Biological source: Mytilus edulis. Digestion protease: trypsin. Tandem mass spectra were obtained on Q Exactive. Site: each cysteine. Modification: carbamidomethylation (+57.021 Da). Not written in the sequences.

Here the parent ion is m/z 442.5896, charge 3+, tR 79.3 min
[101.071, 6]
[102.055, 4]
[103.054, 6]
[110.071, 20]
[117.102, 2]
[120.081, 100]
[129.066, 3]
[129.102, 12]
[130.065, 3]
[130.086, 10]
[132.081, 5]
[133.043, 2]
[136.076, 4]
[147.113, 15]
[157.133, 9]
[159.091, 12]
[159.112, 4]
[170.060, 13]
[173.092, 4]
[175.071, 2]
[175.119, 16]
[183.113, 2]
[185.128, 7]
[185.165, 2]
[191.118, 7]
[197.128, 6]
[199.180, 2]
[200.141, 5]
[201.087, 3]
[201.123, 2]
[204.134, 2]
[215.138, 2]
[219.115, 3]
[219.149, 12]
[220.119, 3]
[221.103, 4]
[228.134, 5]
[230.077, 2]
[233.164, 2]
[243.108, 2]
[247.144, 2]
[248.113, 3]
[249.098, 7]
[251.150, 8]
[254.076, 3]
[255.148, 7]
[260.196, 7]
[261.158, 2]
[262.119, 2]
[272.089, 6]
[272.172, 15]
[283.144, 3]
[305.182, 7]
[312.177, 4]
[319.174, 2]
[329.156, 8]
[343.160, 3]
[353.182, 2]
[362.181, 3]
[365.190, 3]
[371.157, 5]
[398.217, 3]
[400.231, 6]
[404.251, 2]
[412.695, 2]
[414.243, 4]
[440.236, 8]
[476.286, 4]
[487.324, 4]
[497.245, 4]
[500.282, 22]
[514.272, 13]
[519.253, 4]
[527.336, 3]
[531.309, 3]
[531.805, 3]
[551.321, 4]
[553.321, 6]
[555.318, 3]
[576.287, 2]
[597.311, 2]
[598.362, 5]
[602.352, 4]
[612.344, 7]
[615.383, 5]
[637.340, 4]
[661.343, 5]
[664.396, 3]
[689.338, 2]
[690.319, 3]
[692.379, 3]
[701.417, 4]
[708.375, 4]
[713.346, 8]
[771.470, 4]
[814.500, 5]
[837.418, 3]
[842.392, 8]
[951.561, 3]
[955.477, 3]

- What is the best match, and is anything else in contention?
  {"FVQHLVDNIIK": "confident, 99%"}

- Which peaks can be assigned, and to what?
  y1 147.113
y2 260.196
y4 487.324
y5 602.352
y6 701.417
y7 814.500
y8 951.561
y8^2 476.286
b2 247.144
y1-H2O 129.102
y1-NH3 130.086
y9-H2O^2 531.309
y9-NH3^2 531.805
a2 219.149
internal DNI 343.160
internal VQH 365.190
immonium Q 101.071
immonium H 110.071
immonium F 120.081